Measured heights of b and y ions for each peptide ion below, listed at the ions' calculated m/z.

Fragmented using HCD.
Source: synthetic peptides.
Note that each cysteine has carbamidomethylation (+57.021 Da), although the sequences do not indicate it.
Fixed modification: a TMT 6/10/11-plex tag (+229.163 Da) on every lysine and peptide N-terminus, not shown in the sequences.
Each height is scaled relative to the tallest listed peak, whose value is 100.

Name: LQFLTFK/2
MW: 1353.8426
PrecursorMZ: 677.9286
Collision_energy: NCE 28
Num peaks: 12
343.25 100 b1+
376.28 44 y1+
471.31 61 b2+
523.34 32 y2+
618.38 53 b3+
624.39 69 y3+
731.47 46 b4+
737.48 44 y4+
832.51 22 b5+
884.54 41 y5+
979.58 12 b6+
1012.60 48 y6+

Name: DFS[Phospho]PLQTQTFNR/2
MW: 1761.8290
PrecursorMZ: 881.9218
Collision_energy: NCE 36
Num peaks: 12
175.12 45 y1+
289.16 7 y2+
345.20 100 b1+
436.23 12 y3+
492.27 25 b2+
537.28 12 y4+
665.34 6 y5+
766.38 10 y6+
869.40 3 b5+
894.44 8 y7+
1007.53 2 y8+
1104.58 32 y9+

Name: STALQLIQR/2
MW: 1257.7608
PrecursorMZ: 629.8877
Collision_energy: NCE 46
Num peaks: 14
175.12 68 y1+
303.18 11 y2+
317.20 20 b1+
416.26 9 y3+
418.25 29 b2+
489.29 100 b3+
529.35 7 y4+
602.37 78 b4+
657.40 5 y5+
730.43 69 b5+
770.49 4 y6+
841.53 8 y7+
843.51 10 b6+
942.57 4 y8+

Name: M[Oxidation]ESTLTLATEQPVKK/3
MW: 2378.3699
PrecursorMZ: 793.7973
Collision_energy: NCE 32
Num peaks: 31
367.27 8 y2++
376.28 41 y1+
377.21 9 b1+
465.33 89 y4++
506.25 6 b2+
529.36 47 y5++
593.28 4 b3+
593.88 15 y6++
644.41 25 y7++
679.92 19 y8++
694.33 10 b4+
733.53 15 y2+
736.47 10 y9++
786.99 12 y10++
807.41 14 b5+
832.60 7 y3+
843.53 10 y11++
894.06 10 y12++
908.46 24 b6+
929.65 100 y4+
937.57 14 y13++
1002.09 15 y14++
1021.54 10 b7+
1057.71 13 y5+
1092.58 13 b8+
1186.76 8 y6+
1193.63 4 b9+
1287.80 11 y7+
1322.67 10 b10+
1358.84 9 y8+
1450.73 5 b11+

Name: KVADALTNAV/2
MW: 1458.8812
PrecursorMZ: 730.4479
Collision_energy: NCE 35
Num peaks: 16
189.12 10 y2+
303.17 3 y3+
404.21 2 y4+
472.30 94 b5++
528.84 95 b6++
579.37 78 b7++
587.43 11 b1+
636.39 100 b8++
671.91 38 b9++
686.50 5 b2+
757.53 3 b3+
872.56 19 b4+
943.60 16 b5+
1056.68 13 b6+
1157.73 3 b7+
1271.77 2 b8+

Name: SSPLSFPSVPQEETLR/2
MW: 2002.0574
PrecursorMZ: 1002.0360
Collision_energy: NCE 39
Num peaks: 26
175.12 48 y1+
288.20 12 y2+
317.20 75 b1+
389.25 30 y3+
404.23 100 b2+
501.29 7 b3+
518.29 32 y4+
578.30 2 y10++
614.37 46 b4+
647.34 6 y5+
701.40 75 b5+
775.39 3 y6+
848.47 48 b6+
872.45 71 y7+
945.52 3 b7+
971.52 9 y8+
1032.56 23 b8+
1058.55 11 y9+
1131.62 17 b9+
1155.60 92 y10+
1302.67 24 y11+
1389.70 30 y12+
1502.78 5 y13+
1599.84 28 y14+
1686.87 7 y15+
1828.95 3 b15+

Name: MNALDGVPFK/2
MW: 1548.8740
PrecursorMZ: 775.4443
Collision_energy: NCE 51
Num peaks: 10
361.21 65 b1+
376.28 43 y1+
446.26 2 y6++
475.25 100 b2+
523.34 16 y2+
546.29 49 b3+
620.40 29 y3+
659.37 14 b4+
774.40 47 b5+
831.42 17 b6+

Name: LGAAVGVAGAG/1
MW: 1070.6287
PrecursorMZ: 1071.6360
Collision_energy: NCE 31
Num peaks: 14
275.14 2 y4+
343.25 24 b1+
400.28 15 b2+
431.22 2 y6+
471.31 46 b3+
530.29 2 y7+
542.35 100 b4+
641.42 78 b5+
698.44 81 b6+
729.39 1 y10+
797.51 70 b7+
868.55 41 b8+
925.57 21 b9+
996.60 17 b10+